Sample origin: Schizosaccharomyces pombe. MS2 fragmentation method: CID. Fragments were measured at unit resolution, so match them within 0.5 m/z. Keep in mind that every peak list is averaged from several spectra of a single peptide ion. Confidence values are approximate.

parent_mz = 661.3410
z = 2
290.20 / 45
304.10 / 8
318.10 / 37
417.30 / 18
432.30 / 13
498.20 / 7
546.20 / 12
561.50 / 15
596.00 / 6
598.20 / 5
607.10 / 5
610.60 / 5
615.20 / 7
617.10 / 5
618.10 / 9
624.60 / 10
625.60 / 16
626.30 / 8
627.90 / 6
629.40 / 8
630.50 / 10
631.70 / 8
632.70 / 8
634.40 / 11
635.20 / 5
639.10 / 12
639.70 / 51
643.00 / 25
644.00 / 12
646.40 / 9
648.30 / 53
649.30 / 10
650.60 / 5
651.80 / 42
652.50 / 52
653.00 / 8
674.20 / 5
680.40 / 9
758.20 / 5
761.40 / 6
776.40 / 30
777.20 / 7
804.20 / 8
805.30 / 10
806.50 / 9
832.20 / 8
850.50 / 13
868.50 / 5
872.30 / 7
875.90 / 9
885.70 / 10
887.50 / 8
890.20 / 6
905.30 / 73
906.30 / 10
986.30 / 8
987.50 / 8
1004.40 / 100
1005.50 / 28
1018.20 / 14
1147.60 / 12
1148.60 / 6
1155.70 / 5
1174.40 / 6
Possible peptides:
1. AFVSDQKELER, 0.99
Formula: C57H92N16O20
Intensity explained: 53%
From protein: Conserved oligomeric Golgi complex subunit 4 (cog4, O74990)
Residues: 318-328
Species: Schizosaccharomyces pombe
Assigned peaks: [(290.20, "a3"), (304.10, "y2"), (318.10, "b3"), (417.30, "y3"), (546.20, "y4"), (648.30, "b6"), (649.30, "b6 M+1"), (652.50, "prec-H2O++"), (674.20, "y5"), (758.20, "b7-H2O"), (776.40, "b7"), (887.50, "b8-H2O"), (905.30, "b8"), (906.30, "b8 M+1"), (1004.40, "y8"), (1005.50, "y8 M+1"), (1018.20, "b9"), (1147.60, "b10"), (1148.60, "b10 M+1")]